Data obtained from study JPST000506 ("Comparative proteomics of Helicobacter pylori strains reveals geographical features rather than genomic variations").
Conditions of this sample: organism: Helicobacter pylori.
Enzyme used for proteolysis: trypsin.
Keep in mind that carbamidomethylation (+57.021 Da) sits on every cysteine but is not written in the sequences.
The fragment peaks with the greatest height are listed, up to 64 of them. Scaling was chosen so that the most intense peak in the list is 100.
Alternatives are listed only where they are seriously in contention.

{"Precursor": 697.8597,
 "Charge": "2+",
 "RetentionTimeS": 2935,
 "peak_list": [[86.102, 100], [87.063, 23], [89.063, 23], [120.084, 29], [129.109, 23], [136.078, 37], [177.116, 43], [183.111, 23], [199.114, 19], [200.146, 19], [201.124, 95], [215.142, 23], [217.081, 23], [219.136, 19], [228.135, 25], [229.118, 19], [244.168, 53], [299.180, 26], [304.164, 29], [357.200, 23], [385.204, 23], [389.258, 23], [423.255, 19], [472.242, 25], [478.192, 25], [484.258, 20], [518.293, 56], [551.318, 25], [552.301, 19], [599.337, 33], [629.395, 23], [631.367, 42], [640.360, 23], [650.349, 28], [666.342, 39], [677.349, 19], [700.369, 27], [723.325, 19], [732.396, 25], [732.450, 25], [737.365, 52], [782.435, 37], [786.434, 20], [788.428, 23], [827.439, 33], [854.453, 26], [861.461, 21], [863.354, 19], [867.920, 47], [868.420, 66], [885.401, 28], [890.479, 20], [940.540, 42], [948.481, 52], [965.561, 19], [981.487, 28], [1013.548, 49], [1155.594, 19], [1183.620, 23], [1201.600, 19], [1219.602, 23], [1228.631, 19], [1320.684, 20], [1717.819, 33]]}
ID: none found